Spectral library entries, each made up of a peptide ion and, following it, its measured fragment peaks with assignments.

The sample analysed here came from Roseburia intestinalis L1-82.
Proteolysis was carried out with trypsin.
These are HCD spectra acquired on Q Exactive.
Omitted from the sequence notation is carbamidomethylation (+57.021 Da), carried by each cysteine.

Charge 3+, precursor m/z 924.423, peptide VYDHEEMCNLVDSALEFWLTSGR
- 197.129;11.7 int. LT-H2O
- 200.139;21.3 int. NL-CO
- 201.123;13.6
- 203.066;9.3 int. DS
- 211.144;13.4
- 213.160;12.8 int. LV
- 215.139;20.9 int. LT
- 228.134;17.9 int. NL
- 229.118;15.7
- 230.077;13.0
- 232.140;25.6 y(2)
- 243.134;29.0 int. LE
- 245.095;7.8
- 256.093;18.6 int. DSA-H2O
- 274.104;10.3 int. DSA
- 275.081;22.9 int. CN
- 284.124;21.0
- 286.140;9.9
- 300.155;9.6
- 319.172;44.2 y(3)
- 326.171;8.1
- 334.155;8.3 int. FW
- 345.104;32.1
- 388.166;8.2 int. CNL
- 390.202;9.4 int. LEF
- 392.182;7.9
- 397.209;9.1
- 403.195;7.9 y(4)-NH3
- 403.231;8.1
- 420.220;85.9 y(4)
- 494.273;9.5
- 515.225;10.9 b(4)
- 533.304;60.4 y(5)
- 544.211;10.5
- 589.715;30.6 b(9)++
- 596.722;7.8
- 623.749;10.1
- 632.261;16.1
- 644.269;14.0 b(5)
- 646.256;35.8 b(10)++
- 650.363;8.6
- 719.383;79.8 y(6)
- 741.448;15.1
- 773.308;30.9 b(6)
- 862.411;8.9
- 866.451;86.4 y(7)
- 883.464;8.9
- 895.462;8.3
- 904.352;31.0 b(7)
- 973.377;9.4
- 977.488;8.6 y(8)-H2O
- 995.494;100.0 y(8)
- 1064.383;25.2 b(8)
- 1082.545;9.0
- 1108.578;79.5 y(9)
- 1150.433;8.1 a(9)
- 1178.423;63.7 b(9)
- 1179.616;21.5 y(10)
- 1266.651;35.2 y(11)
- 1291.506;37.8 b(10)
- 1363.664;8.8 y(12)-H2O
- 1381.675;89.3 y(12)
- 1390.589;15.2 b(11)
- 1480.746;26.8 y(13)
Estimated probability: 0.99

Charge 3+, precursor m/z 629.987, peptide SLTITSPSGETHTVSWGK
- 130.065;4.5
- 130.086;6.9 y(1)-NH3
- 136.076;10.2
- 143.118;4.2
- 147.113;9.9 y(1)
- 157.097;6.6 int. SP-CO
- 159.092;5.6 imm(W)
- 161.092;7.5 int. TS-CO
- 169.133;7.4
- 171.076;4.2 int. TS-H2O
- 173.128;100.0 a(2)
- 175.119;5.2
- 177.102;2.0
- 185.092;9.6 int. SP
- 185.165;4.6
- 186.124;5.7 y(2)-H2O
- 187.108;4.2 y(2)-NH3
- 187.144;65.7 int. LT-CO
- 189.087;6.2 int. TS
- 197.128;8.9 int. LT-H2O
- 201.123;46.1 b(2)
- 204.134;22.9 y(2)
- 215.139;25.9 int. LT
- 218.151;3.1
- 239.114;1.9 int. TH
- 256.166;1.9
- 257.150;2.0
- 258.145;3.9
- 272.124;3.7 int. SPS
- 284.160;40.0 b(3)-H2O
- 298.176;6.4 int. TIT-H2O
- 302.171;26.2 b(3)
- 316.186;4.4 int. TIT
- 334.957;3.7
- 369.249;11.8
- 371.155;5.1 int. PSGE
- 385.207;6.3
- 390.213;12.8 y(3)
- 397.245;5.2 b(4)-H2O
- 477.245;21.2 y(4)
- 535.323;2.0
- 551.270;4.4 y(10)++
- 576.312;4.5 y(5)
- 594.786;9.2 y(11)++
- 609.263;3.7 int. PSGETH
- 625.299;3.7
- 634.307;7.5 y(12)-H2O++
- 643.312;58.6 y(12)++
- 677.361;10.5 y(6)
- 677.822;3.9 y(13)-H2O++
- 686.827;18.2 y(13)++
- 712.333;1.9
- 737.351;9.2 y(14)++
- 814.421;7.3 y(7)
- 878.403;4.8
- 896.411;4.2
- 915.467;7.8 y(8)
- 917.477;3.3
- 1101.535;7.1 y(10)
- 1188.563;12.3 y(11)
- 1285.615;18.2 y(12)
- 1372.651;4.4 y(13)
- 1473.698;3.3 y(14)
- 1474.708;4.4 y(14) M+1
Estimated probability: 0.99

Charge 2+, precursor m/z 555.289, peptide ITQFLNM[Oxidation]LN
- 84.045;8.5 imm(Q-NH3)
- 84.081;8.2
- 86.093;2.4
- 86.094;2.6
- 86.097;100.0 imm(L/I)
- 87.056;10.9 imm(N)
- 88.040;2.7
- 92.138;4.9
- 101.071;14.5 imm(Q)
- 102.055;3.8
- 110.071;4.9
- 116.035;2.1 y(1)-NH3
- 120.081;15.6 imm(F)
- 129.066;2.9
- 129.102;9.0
- 130.066;2.0
- 130.087;2.2
- 133.061;34.5 y(1)
- 136.076;7.8
- 142.122;4.4
- 143.118;2.7
- 147.113;3.2
- 169.134;2.3
- 175.119;4.7
- 181.061;3.9
- 183.113;1.9
- 187.107;4.7
- 187.144;13.9 a(2)
- 195.077;1.9
- 197.128;7.0 b(2)-H2O
- 198.088;1.9
- 200.140;2.6
- 201.124;2.0
- 208.977;2.3
- 212.103;1.4 int. TQ-H2O
- 215.139;8.3 b(2)
- 226.119;1.9
- 228.134;3.6 y(2)-H2O
- 229.118;3.2 y(2)-NH3
- 230.114;6.0 int. TQ
- 233.132;4.1 int. M[Oxidation]L-CO
- 233.165;2.3 int. FL-CO
- 245.059;2.0
- 246.145;3.9 y(2)
- 261.127;2.4 int. M[Oxidation]L
- 261.160;2.3 int. FL
- 262.085;13.9 int. NM[Oxidation]
- 276.135;1.8 int. QF
- 311.172;2.2
- 325.187;8.0 b(3)-H2O
- 343.197;4.4 b(3)
- 358.143;1.9
- 375.170;9.1 y(3)-H2O
- 375.202;1.9 int. FLN
- 377.182;5.4 int. TQF
- 393.179;1.9 y(3)
- 462.273;2.8 a(4)
- 490.264;5.2 b(4)
- 503.261;2.3 int. QFLN
- 522.240;2.3 int. FLNM[Oxidation]
- 603.351;2.5 b(5)
- 633.271;1.7
- 717.392;3.3 b(6)
- 751.344;2.2
Estimated probability: 0.99

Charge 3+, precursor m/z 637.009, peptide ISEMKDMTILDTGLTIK
- 136.076;23.7
- 143.118;7.4
- 147.113;23.4 y(1)
- 169.133;6.4
- 173.128;25.1 a(2)
- 175.119;11.6
- 183.113;13.5 b(2)-H2O
- 187.144;18.6 int. TI-CO
- 189.087;7.9 int. SE-CO
- 197.129;9.9 int. TI-H2O
- 199.180;16.4 int. IL-CO
- 201.123;36.2 b(2)
- 215.139;16.6 int. TI
- 217.082;21.7 int. SE
- 227.175;7.3 int. IL
- 229.118;16.0 int. LD
- 244.166;7.7
- 254.150;8.6 int. TGL-H2O
- 256.093;7.3 int. DTG-H2O
- 260.142;13.1 int. MK
- 260.197;18.2 y(2)
- 272.160;13.0 int. TGL
- 272.172;6.3
- 274.103;9.7 int. DTG
- 312.155;17.3 b(3)-H2O
- 330.112;6.3 int. SEM-H2O
- 330.166;19.1 b(3)
- 348.122;11.0 int. SEM
- 355.197;12.6
- 361.244;31.5 y(3)
- 373.207;6.6 int. TGLT
- 375.170;7.4 int. MKD
- 387.186;8.2 int. LDTG
- 443.195;7.3 b(4)-H2O
- 452.215;6.3
- 458.207;8.4
- 461.207;7.8 b(4)
- 470.224;19.7
- 474.328;7.1 y(4)
- 476.218;11.0 int. SEMK
- 488.233;9.6
- 531.351;26.6 y(5)
- 565.299;7.5
- 571.289;6.6 b(5)-H2O
- 583.309;13.6
- 589.301;14.2 b(5)
- 591.243;8.5
- 601.320;8.2
- 632.397;56.4 y(6)
- 704.328;13.4 b(6)
- 729.414;15.5 y(7)-H2O
- 747.424;100.0 y(7)
- 823.332;7.1
- 835.368;9.8 b(7)
- 842.496;8.6 y(8)-H2O
- 860.508;70.7 y(8)
- 918.403;35.4 b(8)-H2O
- 936.416;39.2 b(8)
- 973.593;14.0 y(9)
- 1031.491;12.2 b(9)-H2O
- 1049.499;18.7 b(9)
- 1074.641;9.0 y(10)
- 1205.683;6.3 y(11)
- 1320.710;9.6 y(12)
Estimated probability: 0.99